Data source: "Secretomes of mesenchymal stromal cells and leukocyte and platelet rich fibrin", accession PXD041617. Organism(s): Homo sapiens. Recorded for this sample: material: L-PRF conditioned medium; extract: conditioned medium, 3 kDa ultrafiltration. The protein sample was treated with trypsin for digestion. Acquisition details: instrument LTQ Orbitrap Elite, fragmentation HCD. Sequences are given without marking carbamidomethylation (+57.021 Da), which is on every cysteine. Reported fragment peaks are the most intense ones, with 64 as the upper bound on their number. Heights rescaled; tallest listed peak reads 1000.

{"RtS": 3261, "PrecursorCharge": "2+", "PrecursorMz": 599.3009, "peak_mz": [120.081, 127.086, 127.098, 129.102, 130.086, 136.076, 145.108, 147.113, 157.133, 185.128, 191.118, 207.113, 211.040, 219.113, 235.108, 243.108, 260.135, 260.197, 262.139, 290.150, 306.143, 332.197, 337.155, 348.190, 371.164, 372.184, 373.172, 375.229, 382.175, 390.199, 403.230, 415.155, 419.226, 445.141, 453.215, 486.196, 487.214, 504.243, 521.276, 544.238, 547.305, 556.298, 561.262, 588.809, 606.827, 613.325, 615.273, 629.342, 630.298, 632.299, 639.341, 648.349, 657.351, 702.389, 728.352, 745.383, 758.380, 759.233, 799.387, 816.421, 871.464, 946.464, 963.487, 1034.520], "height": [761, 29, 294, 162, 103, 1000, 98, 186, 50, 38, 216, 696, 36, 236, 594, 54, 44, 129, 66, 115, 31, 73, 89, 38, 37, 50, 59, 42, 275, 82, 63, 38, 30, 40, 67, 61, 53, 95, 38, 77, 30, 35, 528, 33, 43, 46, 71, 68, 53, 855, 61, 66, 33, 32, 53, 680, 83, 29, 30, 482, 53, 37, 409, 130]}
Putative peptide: YAFALAGNQDK, 0.99
Modified residues: none
Theoretical neutral mass: 1196.5826 Da
Error: +3.9 ppm
Matched intensity: 84%
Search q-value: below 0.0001
Organism: Homo sapiens
Order not shown by the fragments: none
Fragment matches: 120.081 [Imm-F], 129.102 [y1-H2O], 130.086 [y1-NH3], 136.076 [Imm-Y], 147.113 [y1], 157.133 [int. AL-CO], 185.128 [int. AL], 191.118 [int. AF-CO], 207.113 [a2], 219.113 [int. AF], 235.108 [b2], 243.108 [int. NQ], 262.139 [y2], 290.150 [int. AFA], 332.197 [int. FAL], 371.164 [int. AGNQ], 372.184 [y3-H2O], 373.172 [y3-NH3], 382.175 [b3], 390.199 [y3], 403.230 [int. AFAL], 415.155 [int. GNQD], 453.215 [b4], 487.214 [y4-NH3], 504.243 [y4], 544.238 [y5-NH3], 561.262 [y5], 615.273 [y6-NH3], 632.299 [y6], 728.352 [y7-NH3], 745.383 [y7], 799.387 [y8-NH3], 816.421 [y8], 946.464 [y9-NH3], 963.487 [y9], 1034.520 [y10]